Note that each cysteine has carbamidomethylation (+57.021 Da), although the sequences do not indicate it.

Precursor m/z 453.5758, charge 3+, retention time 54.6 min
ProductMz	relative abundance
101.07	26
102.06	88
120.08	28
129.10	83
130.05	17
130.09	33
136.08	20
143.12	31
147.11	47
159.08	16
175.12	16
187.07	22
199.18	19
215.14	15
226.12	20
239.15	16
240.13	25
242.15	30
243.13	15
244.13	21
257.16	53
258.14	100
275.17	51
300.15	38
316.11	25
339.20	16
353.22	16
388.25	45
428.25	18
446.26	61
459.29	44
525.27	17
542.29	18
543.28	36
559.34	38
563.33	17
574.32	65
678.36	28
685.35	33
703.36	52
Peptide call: N[Deamidated]KLEGLEDALQK
ID confidence: secure
Next best: nothing close
Calculated mass: 1357.7089 Da | Precursor error: -2.5 ppm | Intensity explained: 73% | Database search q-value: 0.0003 | Measured neutral mass: 1357.706 Da
Peaks accounted for:
ion	m/z
y1	147.11
y2	275.17
y3	388.25
y4	459.29
y5	574.32
y6	703.36
b2	244.13
b5	543.28
y1-18	129.10
y1-17	130.09
y2-18	257.16
y2-17	258.14
y6-18	685.35
b2-18	226.12
b3-18	339.20
b5-18	525.27
internal EG-28	159.08
internal EG	187.07
internal LE-28	215.14
internal LQ	242.15
internal LE	243.13
internal LEG	300.15
internal EDA	316.11
immonium Q	101.07
immonium E	102.06

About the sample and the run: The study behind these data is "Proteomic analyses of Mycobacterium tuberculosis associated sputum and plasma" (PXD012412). Species listed for the study: Mycobacterium tuberculosis and Homo sapiens. Sample details: extract: FASP tryptic digest. Digest: trypsin. Instrument: Q Exactive (fragmentation by HCD).